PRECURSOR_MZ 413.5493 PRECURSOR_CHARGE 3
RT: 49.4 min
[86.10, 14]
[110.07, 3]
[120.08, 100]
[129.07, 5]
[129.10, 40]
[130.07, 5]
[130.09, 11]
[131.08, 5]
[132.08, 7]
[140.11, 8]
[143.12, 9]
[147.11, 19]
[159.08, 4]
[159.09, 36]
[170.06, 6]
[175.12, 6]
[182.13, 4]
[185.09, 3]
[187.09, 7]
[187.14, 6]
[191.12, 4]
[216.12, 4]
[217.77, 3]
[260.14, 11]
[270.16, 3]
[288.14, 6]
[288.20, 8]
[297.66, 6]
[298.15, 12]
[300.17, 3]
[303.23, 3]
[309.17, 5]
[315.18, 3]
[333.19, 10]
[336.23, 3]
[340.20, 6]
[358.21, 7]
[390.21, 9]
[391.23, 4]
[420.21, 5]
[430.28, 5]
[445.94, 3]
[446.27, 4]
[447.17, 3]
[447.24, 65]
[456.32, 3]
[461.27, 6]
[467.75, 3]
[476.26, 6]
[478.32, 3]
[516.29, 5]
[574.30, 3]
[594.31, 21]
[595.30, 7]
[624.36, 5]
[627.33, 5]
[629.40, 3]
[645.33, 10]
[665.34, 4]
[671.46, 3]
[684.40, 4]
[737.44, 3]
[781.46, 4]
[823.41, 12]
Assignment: TWKGTAFGGWK
Assignment confidence: 0.99
Also possible: none
Calculated mass: 1237.6244 Da; Precursor mass error: +1.4 ppm; Share of listed intensity explained: 66%; Bonds covered: 8 of 10; Protein: Alcohol dehydrogenase class-3 (ADH5, P11766); Protein positions: 313-323
Interpreted peaks:
ion	m/z
y1	147.11
y2	333.19
y3	390.21
y4	447.24
y5	594.31
y5++	297.66
y6	665.34
y8	823.41
y9++	476.26
b2	288.14
b5	574.30
b6	645.33
y1-H2O	129.10
y1-NH3	130.09
y2-H2O	315.18
y9-NH3++	467.75
b6-H2O	627.33
a2	260.14
GT-CO internal	131.08
GT internal	159.08
KGTA internal	358.21
imm F	120.08
imm W	159.09

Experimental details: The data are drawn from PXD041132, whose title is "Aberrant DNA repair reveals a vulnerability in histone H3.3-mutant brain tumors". Sample organism: Homo sapiens. The sample: strain: U2OS; material: cells (histone gel bands from total extract). Enzymatic digestion was performed using trypsin. The spectra come from Q Exactive HF, and fragmentation was by HCD.